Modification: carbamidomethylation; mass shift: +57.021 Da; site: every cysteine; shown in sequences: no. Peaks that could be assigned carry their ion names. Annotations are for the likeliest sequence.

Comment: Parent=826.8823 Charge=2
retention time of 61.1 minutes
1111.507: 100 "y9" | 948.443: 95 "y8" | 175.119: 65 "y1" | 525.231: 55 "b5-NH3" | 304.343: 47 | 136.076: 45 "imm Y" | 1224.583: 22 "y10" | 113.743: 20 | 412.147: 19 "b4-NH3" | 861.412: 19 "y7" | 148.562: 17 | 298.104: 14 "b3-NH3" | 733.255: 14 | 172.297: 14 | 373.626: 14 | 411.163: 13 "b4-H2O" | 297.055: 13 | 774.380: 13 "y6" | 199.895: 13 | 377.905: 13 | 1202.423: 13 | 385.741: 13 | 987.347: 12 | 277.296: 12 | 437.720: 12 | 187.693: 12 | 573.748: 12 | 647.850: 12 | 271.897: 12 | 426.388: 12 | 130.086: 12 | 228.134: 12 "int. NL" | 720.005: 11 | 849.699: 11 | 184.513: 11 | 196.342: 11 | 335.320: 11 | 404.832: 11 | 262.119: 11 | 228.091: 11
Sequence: QGENLYSSTSFTYR
Match probability: 90%
Modifications: none; Chemical formula: C72H105N19O26; Calculated monoisotopic mass: 1651.7478 Da; Error: +1.3 ppm; Explained intensity: 55%; Cleavages seen: 6 of 13

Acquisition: Digest: trypsin. MS used: Q Exactive.